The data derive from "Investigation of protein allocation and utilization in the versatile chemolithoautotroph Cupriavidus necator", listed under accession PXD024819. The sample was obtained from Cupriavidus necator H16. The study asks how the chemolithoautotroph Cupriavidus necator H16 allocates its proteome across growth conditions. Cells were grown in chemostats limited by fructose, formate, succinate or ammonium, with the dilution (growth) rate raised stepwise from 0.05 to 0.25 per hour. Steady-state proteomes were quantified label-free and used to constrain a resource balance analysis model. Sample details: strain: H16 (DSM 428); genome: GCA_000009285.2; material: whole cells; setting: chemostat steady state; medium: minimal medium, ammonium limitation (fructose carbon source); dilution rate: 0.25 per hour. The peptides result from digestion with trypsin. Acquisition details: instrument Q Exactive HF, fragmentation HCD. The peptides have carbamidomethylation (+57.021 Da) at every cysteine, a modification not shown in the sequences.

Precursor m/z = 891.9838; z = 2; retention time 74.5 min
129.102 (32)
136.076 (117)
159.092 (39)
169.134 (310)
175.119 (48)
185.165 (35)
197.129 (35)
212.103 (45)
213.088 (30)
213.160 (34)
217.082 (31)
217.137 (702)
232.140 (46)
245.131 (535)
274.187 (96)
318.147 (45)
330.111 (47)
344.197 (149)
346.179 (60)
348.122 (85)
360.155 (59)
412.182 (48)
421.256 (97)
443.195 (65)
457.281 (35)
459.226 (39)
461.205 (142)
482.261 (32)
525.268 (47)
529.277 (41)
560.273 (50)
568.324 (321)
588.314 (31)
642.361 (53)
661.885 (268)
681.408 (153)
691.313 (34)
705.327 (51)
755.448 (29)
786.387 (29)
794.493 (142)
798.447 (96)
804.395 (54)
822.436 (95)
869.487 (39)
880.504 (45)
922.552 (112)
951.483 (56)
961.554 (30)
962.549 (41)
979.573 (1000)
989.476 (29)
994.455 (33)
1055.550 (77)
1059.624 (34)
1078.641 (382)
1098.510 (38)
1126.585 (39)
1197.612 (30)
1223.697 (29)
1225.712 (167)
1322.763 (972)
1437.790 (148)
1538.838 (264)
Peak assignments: 274.19 = y2 | 421.26 = y3 | 568.32 = y4 | 681.41 = y5 | 794.49 = y6 | 922.55 = y7 | 979.57 = y8 | 1078.64 = y9 | 1225.71 = y10 | 1322.76 = y11 | 661.89 = y11++ | 1437.79 = y12 | 1538.84 = y13 | 245.13 = b2 | 346.18 = b3 | 461.21 = b4 | 705.33 = b6 | 804.40 = b7 | 989.48 = b9 | 962.55 = y8-NH3 | 443.20 = b4-H2O | 786.39 = b7-H2O | 217.14 = a2 | 213.09 = int. DP | 217.08 = int. TD | 330.11 = int. MTD-H2O | 344.20 = int. PFV | 348.12 = int. MTD | 360.16 = int. DPF | 459.23 = int. DPFV | 529.28 = int. PFVGQ | 642.36 = int. PFVGQL
Proposed peptide: IMTDPFVGQLIFFRV
Match confidence: near certain
Mods: none | Molecular formula: C86H131N19O20S | Error: -0.4 ppm | Cleavages seen: 12 of 14 | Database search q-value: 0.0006 | Protein: Elongation factor G (fusA, Q0K611) | Position in protein: 324-338